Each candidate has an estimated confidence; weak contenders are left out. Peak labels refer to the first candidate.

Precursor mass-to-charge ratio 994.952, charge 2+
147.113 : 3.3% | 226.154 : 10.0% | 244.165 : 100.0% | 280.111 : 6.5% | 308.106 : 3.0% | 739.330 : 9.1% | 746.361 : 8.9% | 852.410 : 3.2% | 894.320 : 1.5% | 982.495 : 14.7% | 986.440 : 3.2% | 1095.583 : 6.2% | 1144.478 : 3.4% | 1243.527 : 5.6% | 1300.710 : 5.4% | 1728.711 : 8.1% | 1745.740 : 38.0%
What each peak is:
m/z 147.113: y1 +K
m/z 244.165: y2 +P
m/z 746.361: y7
m/z 982.495: y9 +HV
m/z 1095.583: y10 +I
m/z 308.106: b2 +C[Carbamidomethyl]F
m/z 894.320: b7
m/z 1144.478: b9 +IH
m/z 1243.527: b10 +V
m/z 1745.740: b15
m/z 226.154: y2-18
m/z 1728.711: b15-17
m/z 280.111: a2
m/z 986.440: parent-17^2
Candidate peptides:
- C[Carbamidomethyl]FEDENVIHVSNSVDPK (90%)
Modifications: carbamidomethylation on C1; Monoisotopic mass: 1987.8946 Da; Share of listed intensity explained: 92%; Bond coverage: 7 of 16; Source protein: Ribosome-binding ATPase YchF (ychF, Q88PX9); Location: 106-122

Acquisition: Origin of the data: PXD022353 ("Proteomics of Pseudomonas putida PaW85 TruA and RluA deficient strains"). The sample analysed here came from Pseudomonas putida KT2440. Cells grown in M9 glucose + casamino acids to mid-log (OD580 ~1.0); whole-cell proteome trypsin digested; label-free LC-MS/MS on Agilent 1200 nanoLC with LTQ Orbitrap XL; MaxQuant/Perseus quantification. Sample details: strain: PaW85 (KT2440 isogenic); material: whole cells; genotype: rluA deletion; medium: M9 glucose + casamino acids; time: mid-log phase. Digested with trypsin. Tandem mass spectra were obtained on LTQ Orbitrap XL.